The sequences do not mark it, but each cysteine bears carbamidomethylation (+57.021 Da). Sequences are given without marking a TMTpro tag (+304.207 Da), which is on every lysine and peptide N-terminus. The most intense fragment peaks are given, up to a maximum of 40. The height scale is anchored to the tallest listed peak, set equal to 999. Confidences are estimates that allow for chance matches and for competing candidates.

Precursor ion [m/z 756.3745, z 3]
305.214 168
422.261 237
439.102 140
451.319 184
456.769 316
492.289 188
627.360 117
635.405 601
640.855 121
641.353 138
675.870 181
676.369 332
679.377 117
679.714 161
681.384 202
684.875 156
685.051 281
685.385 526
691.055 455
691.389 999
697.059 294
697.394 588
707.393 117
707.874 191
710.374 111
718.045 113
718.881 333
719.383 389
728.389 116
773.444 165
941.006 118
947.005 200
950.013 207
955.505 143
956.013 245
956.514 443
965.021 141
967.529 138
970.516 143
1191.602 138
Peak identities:
* 305.214 = whole tag
* 422.261 = b4^2+
* 451.319 = y1
* 456.769 = b5-H3PO4^2+
* 492.289 = b6-H3PO4^2+
* 635.405 = y3
* 640.855 = b9-H3PO4^2+
* 641.353 = b9-H3PO4^2+ isotope
Proposed sequence: RRPES(ph)APAESS(ph)PSK
Estimated probability: 0.75
Other contenders: RRPES(ph)APAES(ph)SPSK, probability 0.15
Too few site-determining ions to place the modification firmly.
Protein match: Son of sevenless homolog 1 (SOS1, Q07889)
Organism: Homo sapiens
Measured neutral mass: 2266.102 Da

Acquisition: Origin (species): Homo sapiens. The sample: strain: HEC-50B; material: cells; time: 12 days culture; extract: phosphopeptides (Fe-NTA enrichment); mixed conditions: wild type and MAPK14 knockout, 2D monolayer and 3D spheroid; fraction: 1. Digestion protease: trypsin. Tandem mass spectra were obtained on Orbitrap Exploris 480 by means of HCD fragmentation.